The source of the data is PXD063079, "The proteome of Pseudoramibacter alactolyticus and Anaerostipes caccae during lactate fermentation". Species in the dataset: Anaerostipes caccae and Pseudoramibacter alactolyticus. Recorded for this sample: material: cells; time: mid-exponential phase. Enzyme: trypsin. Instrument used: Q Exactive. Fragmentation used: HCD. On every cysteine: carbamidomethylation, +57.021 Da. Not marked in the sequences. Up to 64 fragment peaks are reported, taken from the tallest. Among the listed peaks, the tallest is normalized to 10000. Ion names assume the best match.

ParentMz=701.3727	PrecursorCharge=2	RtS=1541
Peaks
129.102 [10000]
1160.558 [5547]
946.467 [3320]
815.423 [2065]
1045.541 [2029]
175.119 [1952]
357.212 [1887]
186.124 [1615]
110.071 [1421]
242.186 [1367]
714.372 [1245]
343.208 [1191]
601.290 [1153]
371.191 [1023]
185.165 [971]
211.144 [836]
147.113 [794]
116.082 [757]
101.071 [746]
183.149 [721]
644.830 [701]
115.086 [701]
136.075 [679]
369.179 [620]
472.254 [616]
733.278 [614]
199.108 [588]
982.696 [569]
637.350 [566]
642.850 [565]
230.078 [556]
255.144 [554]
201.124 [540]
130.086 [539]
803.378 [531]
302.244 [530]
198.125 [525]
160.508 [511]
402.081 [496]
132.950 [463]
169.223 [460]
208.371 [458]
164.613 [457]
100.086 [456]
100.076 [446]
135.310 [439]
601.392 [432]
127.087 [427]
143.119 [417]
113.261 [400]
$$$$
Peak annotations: 175.12 [y1] | 343.21 [y3] | 472.25 [y4] | 601.29 [y5] | 714.37 [y6] | 815.42 [y7] | 946.47 [y8] | 1045.54 [y9] | 1160.56 [y10] | 644.83 [y11++] | 242.19 [b2] | 357.21 [b3] | 255.14 [y2-NH3]
Top hit: LKDVMTLEEAPR (firm)
Modified residues: none | Elemental formula: C60H104N16O20S | Monoisotopic mass: 1400.7334 Da | Precursor error: -1.8 ppm | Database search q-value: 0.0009 | Organism: Pseudoramibacter alactolyticus